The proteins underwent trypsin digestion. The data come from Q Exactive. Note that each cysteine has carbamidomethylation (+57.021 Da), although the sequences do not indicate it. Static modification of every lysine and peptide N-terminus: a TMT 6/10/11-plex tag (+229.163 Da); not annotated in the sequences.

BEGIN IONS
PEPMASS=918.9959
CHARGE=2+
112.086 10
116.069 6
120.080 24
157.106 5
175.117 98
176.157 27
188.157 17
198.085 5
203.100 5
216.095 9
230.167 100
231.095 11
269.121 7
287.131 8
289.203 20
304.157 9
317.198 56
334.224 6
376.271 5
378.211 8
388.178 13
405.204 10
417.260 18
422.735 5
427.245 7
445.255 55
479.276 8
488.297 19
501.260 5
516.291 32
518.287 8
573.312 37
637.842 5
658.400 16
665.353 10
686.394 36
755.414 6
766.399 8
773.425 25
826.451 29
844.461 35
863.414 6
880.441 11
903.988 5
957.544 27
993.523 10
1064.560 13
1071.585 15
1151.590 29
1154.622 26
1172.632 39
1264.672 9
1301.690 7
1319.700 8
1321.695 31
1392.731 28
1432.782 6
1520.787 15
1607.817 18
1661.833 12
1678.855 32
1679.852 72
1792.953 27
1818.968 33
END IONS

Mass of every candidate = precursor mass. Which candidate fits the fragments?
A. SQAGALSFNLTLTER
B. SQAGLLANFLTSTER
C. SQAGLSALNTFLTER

Choice C (SQAGLSALNTFLTER). Number of matched b and y ions: 16 for A, 14 for B and 26 for C.

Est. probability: 99%
Peak assignments:
175.117: y1
304.157: y2
405.204: y3
518.287: y4
665.353: y5
766.399: y6
880.441: y7
993.523: y8
1064.560: y9
1151.590: y10
1264.672: y11
1321.695: y12
1392.731: y13
1520.787: y14
317.198: b1
445.255: b2
516.291: b3
573.312: b4
686.394: b5
773.425: b6
844.461: b7
957.544: b8
1071.585: b9
1172.632: b10
1319.700: b11
1432.782: b12
157.106: y1-H2O
287.131: y2-NH3
388.178: y3-NH3
501.260: y4-NH3
863.414: y7-NH3
427.245: b2-H2O
755.414: b6-H2O
826.451: b7-H2O
1154.622: b10-H2O
1301.690: b11-H2O
289.203: a1
417.260: a2
488.297: a3
658.400: a5
198.085: int(NT-H2O)
203.100: int(TE-CO)
216.095: int(NT)
231.095: int(TE)
112.086: immonium R-NH3
120.080: immonium F
230.167: cleaved tag